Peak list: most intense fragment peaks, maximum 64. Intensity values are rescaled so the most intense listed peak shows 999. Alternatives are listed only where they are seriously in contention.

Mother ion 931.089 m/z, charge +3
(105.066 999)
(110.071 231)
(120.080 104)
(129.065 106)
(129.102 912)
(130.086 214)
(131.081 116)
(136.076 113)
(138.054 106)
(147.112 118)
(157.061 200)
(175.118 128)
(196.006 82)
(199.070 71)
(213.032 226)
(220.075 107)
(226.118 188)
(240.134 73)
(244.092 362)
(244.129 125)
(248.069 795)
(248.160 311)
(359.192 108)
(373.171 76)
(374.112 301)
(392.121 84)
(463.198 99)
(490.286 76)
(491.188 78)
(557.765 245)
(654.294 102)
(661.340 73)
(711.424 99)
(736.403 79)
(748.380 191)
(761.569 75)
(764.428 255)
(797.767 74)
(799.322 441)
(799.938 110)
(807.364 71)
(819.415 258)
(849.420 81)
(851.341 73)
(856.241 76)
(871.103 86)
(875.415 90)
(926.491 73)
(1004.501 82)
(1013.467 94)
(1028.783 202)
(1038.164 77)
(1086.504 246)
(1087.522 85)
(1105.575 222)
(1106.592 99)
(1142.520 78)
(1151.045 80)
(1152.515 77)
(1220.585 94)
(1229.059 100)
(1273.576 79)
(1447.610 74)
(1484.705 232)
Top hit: SC(+57.02)SGVEFSTSGHAYTDTGKASGNLETK, probability 0.99
PTMs: carbamidomethylation on C2
Matched intensity: 51%
Backbone bonds with an ion: 14 of 26
Protein: Non-selective voltage-gated ion channel VDAC3 (VDAC3, Q9Y277)
Location: 35-61
Organism: Homo sapiens
Precursor neutral mass: 2790.245 Da
Labelled peaks:
| m/z | ion |
|---|---|
| 129.102 | y1-H2O |
| 248.069 | b2 |
| 248.160 | y2 |
| 374.112 | b4-H2O |
| 819.415 | y8 |
| 1086.504 | y21 2+ |
| 1484.705 | y14 |
| 110.071 | Imm-H |
| 1105.575 | y11 |
| 130.086 | y1-NH3 |
| 748.380 | y7 |
| 226.118 | int SGV-H2O |
| 244.129 | int SGV |
| 147.112 | y1 |
| 136.076 | Imm-Y |
| 359.192 | y3-H2O |
| 220.075 | a2 |
| 120.080 | Imm-F |
| 1229.059 | y24 2+ |
| 1220.585 | y24-NH3 2+ |
| 875.415 | y17 2+ |
| 392.121 | b4 |
| 1151.045 | y22 2+ |
| 491.188 | b5 |
| 1142.520 | y22-NH3 2+ |
| 373.171 | int SGVE |
| 490.286 | y4 |
| 661.340 | y6 |

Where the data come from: The specimen is from Homo sapiens. Experimental condition: material: peripheral blood mononuclear cells; treatment: inflammatory stimulation; extract: nuclear proteins; method: Q Exactive LC-MS/MS. Peptides were produced with trypsin as the protease. Fragmentation used: HCD.